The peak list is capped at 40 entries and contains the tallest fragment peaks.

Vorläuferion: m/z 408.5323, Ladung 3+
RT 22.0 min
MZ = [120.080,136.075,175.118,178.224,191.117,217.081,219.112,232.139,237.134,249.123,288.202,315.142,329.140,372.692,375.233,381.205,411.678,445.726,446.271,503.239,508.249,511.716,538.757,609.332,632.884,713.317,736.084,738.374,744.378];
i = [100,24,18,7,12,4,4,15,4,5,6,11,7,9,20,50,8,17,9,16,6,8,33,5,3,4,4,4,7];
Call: FADEPRFEGR
Est. probability: 0.99
Not ruled out: n/a
Molecular formula: C54H78N16O17 | Calculated mass: 1222.5731 Da | Mass error: +1.6 ppm | Bonds covered: 7 of 9 | Protein match: Cell division protein SepF (sepF, A0R008) | Protein positions: 71-80 | Observed mass: 1222.575 Da
Peak identities: Imm-F = 120.080; y6 2+ = 381.205; y9 2+ = 538.757; y1 = 175.118; y7 2+ = 445.726; y8 2+ = 503.239; y2 = 232.139; a2 = 191.117; y6-NH3 2+ = 372.692; y6-NH3 = 744.378; y4 = 508.249; b2 = 219.112
Apparently also in the isolation window: FEGHDVHAEYASLR (4+), giving y2 = 288.202; y3 = 375.233; y4 = 446.271; y5 = 609.332; y6 = 738.374

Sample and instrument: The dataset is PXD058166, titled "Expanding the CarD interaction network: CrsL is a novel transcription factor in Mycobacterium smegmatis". The sample comes from Mycolicibacterium smegmatis. Conditions of this sample: material: cells; genotype: ApeB-FLAG; treatment: anhydrotetracycline induction; dose: 10 ng/mL anhydrotetracycline; time: stationary phase (24 h); medium: Middlebrook 7H9 with 0.2% glycerol and 0.05% Tween 80; extract: anti-FLAG immunoprecipitation eluate. Cleavage enzyme: trypsin. The peptide ions were fragmented by HCD; the mass spectrometer was Orbitrap Fusion Lumos.